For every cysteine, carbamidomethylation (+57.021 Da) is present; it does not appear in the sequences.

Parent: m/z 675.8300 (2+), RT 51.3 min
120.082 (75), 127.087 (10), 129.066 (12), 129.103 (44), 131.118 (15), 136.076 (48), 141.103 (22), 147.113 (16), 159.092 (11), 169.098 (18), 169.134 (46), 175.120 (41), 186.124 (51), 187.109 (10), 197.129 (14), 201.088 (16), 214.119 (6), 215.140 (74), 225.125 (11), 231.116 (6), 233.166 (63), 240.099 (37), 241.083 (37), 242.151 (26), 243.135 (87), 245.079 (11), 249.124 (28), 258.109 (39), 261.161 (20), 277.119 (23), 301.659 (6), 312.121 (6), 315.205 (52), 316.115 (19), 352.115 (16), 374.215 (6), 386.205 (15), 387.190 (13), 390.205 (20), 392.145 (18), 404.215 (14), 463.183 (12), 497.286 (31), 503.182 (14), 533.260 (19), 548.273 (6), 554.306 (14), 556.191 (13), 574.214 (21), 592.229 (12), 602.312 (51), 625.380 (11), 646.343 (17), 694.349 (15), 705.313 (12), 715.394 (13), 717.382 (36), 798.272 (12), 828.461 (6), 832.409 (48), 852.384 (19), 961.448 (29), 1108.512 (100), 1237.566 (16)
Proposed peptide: IEFEDALEQEK
Estimated confidence: 0.99
Mods: none
Molecular formula: C59H91N13O23
Theoretical neutral mass: 1349.6351 Da
Precursor error: +7.7 ppm
Matched intensity: 43%
Backbone bonds with an ion: 9 of 10
Source protein: C-Jun-amino-terminal kinase-interacting protein 3 (MAPK8IP3, Q9UPT6)
Location: 109-119
Taxon: Homo sapiens
Neutral mass: 1349.645 Da
Assigned peaks:
- y1, 147.11
- y3, 404.22
- y4, 533.26
- y5, 646.34
- y6, 717.38
- y7, 832.41
- y8, 961.45
- y9, 1108.51
- y10, 1237.57
- b2, 243.14
- b3, 390.21
- b6, 705.31
- y1-18, 129.10
- y3-18, 386.21
- y3-17, 387.19
- b2-18, 225.13
- a2, 215.14
- internal EDA, 316.12
- internal FED, 392.15
- internal FEDA, 463.18
- immonium F, 120.08

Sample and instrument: Source species: Homo sapiens. Frag. method: HCD.